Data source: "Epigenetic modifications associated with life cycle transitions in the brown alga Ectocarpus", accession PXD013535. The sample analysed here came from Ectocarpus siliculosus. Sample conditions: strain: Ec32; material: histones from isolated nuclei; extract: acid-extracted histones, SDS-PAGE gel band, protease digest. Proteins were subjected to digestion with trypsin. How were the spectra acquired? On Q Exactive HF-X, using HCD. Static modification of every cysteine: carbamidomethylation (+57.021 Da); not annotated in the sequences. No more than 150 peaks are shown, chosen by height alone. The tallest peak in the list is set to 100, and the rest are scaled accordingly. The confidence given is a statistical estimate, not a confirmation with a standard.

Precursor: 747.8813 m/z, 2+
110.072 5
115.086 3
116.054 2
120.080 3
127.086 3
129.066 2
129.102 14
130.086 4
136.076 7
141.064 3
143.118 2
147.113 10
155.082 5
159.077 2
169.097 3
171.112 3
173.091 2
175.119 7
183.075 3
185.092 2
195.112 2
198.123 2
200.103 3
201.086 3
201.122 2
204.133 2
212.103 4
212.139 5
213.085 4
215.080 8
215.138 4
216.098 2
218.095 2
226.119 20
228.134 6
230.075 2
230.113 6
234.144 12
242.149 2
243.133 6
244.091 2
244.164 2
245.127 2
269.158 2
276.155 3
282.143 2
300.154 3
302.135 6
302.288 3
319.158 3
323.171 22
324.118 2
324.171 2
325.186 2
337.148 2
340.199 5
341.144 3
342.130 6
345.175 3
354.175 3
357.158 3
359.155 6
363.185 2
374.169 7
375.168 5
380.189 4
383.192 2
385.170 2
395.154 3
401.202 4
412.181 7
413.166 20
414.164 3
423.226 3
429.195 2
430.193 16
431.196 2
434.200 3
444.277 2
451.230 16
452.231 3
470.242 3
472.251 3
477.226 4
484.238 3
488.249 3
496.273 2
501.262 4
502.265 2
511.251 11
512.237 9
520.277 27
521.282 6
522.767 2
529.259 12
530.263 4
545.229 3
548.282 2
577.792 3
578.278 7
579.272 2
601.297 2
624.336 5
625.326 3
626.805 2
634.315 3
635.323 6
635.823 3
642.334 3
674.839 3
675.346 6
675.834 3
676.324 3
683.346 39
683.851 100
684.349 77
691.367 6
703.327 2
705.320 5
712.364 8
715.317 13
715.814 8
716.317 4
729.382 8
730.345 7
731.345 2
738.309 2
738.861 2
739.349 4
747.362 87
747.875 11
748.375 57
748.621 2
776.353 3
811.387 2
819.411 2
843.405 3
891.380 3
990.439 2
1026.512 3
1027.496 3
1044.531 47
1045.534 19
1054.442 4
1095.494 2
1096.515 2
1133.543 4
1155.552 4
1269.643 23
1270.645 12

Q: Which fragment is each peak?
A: 147.113 (y1), 234.144 (y2), 363.185 (y3), 477.226 (y4), 578.278 (y5), 691.367 (y6), 1044.531 (y9), 522.767 (y9++), 1269.643 (y11), 635.323 (y11++), 683.851 (y12++), 712.364 (y13++), 129.066 (b2), 226.119 (b3), 323.171 (b4), 451.230 (b5), 548.282 (b6), 129.102 (y1-H2O), 130.086 (y1-NH3), 345.175 (y3-H2O), 1026.512 (y9-H2O), 1027.496 (y9-NH3), 577.792 (y10-H2O++), 626.805 (y11-NH3++), 434.200 (b5-NH3), 198.123 (a3), 747.875 (p++), 127.086 (internal-GP-CO), 155.082 (internal-GP), 195.112 (internal-PP), 215.138 (internal-LT), 216.098 (internal-TN), 242.149 (internal-QL), 244.091 (internal-NE), 354.175 (internal-QPQ), 380.189 (internal-GPPQ), 324.171 (b4 iso1), 452.231 (b5 iso1), 635.823 (y11++ iso1), 684.349 (y12++ iso1), 1045.534 (y9 iso1), 1270.645 (y11 iso1)

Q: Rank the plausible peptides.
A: AGPPQPQQLTNESK (confidence 0.99)

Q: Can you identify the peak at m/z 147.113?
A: The peak at m/z 147.113 belongs to y1, i.e. the last residue (K), charge 1+.

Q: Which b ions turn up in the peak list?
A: b2, b3, b4, b5 and b6.

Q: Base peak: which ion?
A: The ion y12++ gives the peak at m/z 683.851; it corresponds to the last 12 residues (PPQPQQLTNESK), charge 2+.